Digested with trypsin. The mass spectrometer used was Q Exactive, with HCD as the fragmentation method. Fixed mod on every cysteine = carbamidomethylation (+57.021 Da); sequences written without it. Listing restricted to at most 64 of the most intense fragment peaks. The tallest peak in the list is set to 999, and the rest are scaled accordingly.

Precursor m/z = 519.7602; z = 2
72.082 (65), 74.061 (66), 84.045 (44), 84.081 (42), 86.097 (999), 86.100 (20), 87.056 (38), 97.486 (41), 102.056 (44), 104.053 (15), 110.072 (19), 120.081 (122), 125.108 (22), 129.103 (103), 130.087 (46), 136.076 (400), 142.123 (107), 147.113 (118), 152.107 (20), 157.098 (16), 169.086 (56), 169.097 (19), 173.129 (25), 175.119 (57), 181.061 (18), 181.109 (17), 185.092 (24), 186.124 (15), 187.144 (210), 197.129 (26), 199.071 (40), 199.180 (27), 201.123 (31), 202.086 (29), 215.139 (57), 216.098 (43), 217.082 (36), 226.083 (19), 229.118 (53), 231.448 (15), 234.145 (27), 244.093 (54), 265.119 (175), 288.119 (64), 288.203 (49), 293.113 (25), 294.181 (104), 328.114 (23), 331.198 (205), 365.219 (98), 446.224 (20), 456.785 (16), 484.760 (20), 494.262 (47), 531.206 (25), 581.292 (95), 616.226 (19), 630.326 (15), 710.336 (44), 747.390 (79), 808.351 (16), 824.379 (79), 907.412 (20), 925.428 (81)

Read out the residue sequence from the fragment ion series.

The neutral mass calculated from the precursor m/z 519.7602 and charge 2+ is 1037.506 Da.

y series, C-terminal end first, starting from the mass of water plus a proton (19.018):
y1 147.113: +128.095 = K
y2 294.181: +147.068 = F
y3 365.219: +71.038 = A
y4 494.262: +129.043 = E
y5 581.292: +87.030 = S
y6 710.336: +129.044 = E
y7 824.379: +114.043 = N
y8 925.428: +101.049 = T
MH+ - last y ion: 113.09 = L/I

The assignment is ITNESEAFK, and calculation gives its mass as 1037.503 Da. The mass differences alone cannot distinguish L from I.

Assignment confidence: near certain
Fragment matches:
| m/z | ion |
|---|---|
| 74.061 | immonium T |
| 84.045 | immonium E-H2O |
| 84.081 | immonium K-NH3 |
| 86.097 | immonium L/I |
| 87.056 | immonium N |
| 102.056 | immonium E |
| 120.081 | immonium F |
| 129.103 | y1-H2O |
| 130.087 | y1-NH3 |
| 147.113 | y1 |
| 187.144 | a2 |
| 197.129 | b2-H2O |
| 199.071 | internal ES-H2O |
| 215.139 | b2 |
| 216.098 | internal TN |
| 217.082 | internal ES |
| 226.083 | internal NE-H2O |
| 244.093 | internal NE |
| 288.119 | internal SEA |
| 294.181 | y2 |
| 365.219 | y3 |
| 494.262 | y4 |
| 581.292 | y5 |
| 710.336 | y6 |
| 824.379 | y7 |
| 907.412 | y8-H2O |
| 925.428 | y8 |